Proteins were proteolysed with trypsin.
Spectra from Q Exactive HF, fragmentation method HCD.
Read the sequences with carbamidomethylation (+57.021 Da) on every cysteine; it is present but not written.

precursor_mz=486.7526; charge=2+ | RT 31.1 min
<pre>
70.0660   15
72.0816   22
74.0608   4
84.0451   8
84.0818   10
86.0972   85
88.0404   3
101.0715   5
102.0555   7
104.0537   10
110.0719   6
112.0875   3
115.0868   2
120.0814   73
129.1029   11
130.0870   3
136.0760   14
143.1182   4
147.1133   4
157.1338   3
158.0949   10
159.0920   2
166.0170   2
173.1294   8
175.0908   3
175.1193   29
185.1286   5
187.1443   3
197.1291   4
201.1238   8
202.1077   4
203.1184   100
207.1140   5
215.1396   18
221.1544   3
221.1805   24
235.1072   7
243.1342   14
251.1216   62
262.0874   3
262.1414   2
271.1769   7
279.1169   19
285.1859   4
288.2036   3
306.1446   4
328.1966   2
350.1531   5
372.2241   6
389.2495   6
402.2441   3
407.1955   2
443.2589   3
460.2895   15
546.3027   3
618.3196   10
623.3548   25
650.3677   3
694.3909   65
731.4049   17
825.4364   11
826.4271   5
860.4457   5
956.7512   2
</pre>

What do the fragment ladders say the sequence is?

The precursor is at m/z 486.7526, its charge is 2+, and its neutral mass is 971.491 Da.

Beginning at water plus a proton (19.018), read the y ions from the C-terminus:
y1 175.1193: +156.1015 = R
y2 288.2036: +113.0843 = L/I
y3 389.2495: +101.0459 = T
y4 460.2895: +71.0400 = A
y5 623.3548: +163.0653 = Y
y6 694.3909: +71.0361 = A
y7 825.4364: +131.0455 = M
Step from the final y ion to the whole peptide (MH+): 147.06 = F

Start at 1.007 (a proton) and follow the b series from the N-terminus:
b2 279.1169: +278.1096 = maybe D + Y, or F + M; order not shown
b3 350.1531: +71.0362 = A

Matched to FMAYATLR, 971.490 Da calc. These steps cannot tell L from I.

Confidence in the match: near certain, 99%
Fragment annotation: imm L/I = 86.10, imm F = 120.08, y(6) = 694.39, a(2) = 251.12, y(1) = 175.12, y(5) = 623.35, b(2) = 279.12, int(TL) = 215.14, y(4) = 460.29, imm Y = 136.08, y(7) = 825.44, y(1)-NH3 = 158.09, imm M = 104.05, y(2)-NH3 = 271.18, int(AY) = 235.11, y(3) = 389.25, y(3)-NH3 = 372.22, b(3) = 350.15, int(AY-CO) = 207.11, int(AYA) = 306.14, imm T = 74.06, int(TL-H2O) = 197.13, int(TL-CO) = 187.14, imm R-NH3 = 112.09, y(2) = 288.20, y(4)-NH3 = 443.26, int(AYAT) = 407.20